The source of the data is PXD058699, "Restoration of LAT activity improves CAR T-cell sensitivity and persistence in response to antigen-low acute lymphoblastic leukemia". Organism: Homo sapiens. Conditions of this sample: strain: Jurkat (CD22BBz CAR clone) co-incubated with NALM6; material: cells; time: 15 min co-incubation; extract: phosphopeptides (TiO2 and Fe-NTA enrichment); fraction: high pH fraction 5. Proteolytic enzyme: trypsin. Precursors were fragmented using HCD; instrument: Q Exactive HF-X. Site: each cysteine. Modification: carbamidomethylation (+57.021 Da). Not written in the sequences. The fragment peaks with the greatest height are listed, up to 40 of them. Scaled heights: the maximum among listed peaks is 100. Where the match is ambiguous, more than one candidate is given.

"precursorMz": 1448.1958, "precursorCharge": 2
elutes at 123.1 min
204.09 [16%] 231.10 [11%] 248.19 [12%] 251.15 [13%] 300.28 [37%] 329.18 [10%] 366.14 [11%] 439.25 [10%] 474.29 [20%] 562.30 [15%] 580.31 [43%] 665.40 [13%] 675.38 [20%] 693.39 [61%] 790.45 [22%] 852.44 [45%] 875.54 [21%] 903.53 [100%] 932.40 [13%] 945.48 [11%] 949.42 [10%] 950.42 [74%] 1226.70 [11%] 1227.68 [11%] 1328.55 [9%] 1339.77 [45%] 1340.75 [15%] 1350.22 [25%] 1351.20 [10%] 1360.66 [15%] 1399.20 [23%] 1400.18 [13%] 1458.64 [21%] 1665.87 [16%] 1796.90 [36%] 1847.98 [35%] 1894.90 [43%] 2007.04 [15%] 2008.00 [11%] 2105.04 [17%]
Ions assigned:
* 248.19 = y2
* 474.29 = y4
* 950.42 = y8
* 251.15 = b2
* 580.31 = b5
* 693.39 = b6
* 790.45 = b7
* 903.53 = b8
* 1339.77 = b12
* 1665.87 = b16
* 852.44 = y8-H3PO4
* 932.40 = y8-H2O
* 1458.64 = y14-H3PO4
* 2105.04 = y20-H3PO4
* 562.30 = b5-H2O
* 675.38 = b6-H2O
* 1847.98 = b18-H3PO4
* 665.40 = a6
* 875.54 = a8
* 1399.20 = parent-H3PO4++
Match: HLLTDLPLPPELPGGDLS[Phospho]PPDS[Phospho]PEPK[Label:2H(4)] (90%)
Mods: phosphorylation on S18, phosphorylation on S22 and a SILAC label on K26
Formula: C124H193[2H]4N29O46P2
Calculated monoisotopic mass: 2894.3694 Da
Share of listed intensity explained: 66%
Bonds covered: 10 of 25
Protein's organism: Homo sapiens
Precursor neutral mass: 2894.377 Da
Residues whose order the peaks leave open: H1-L2, L3-D5, P9-L12, P13-D16, L17-S18, P19-S22, P23-E24, P25-K26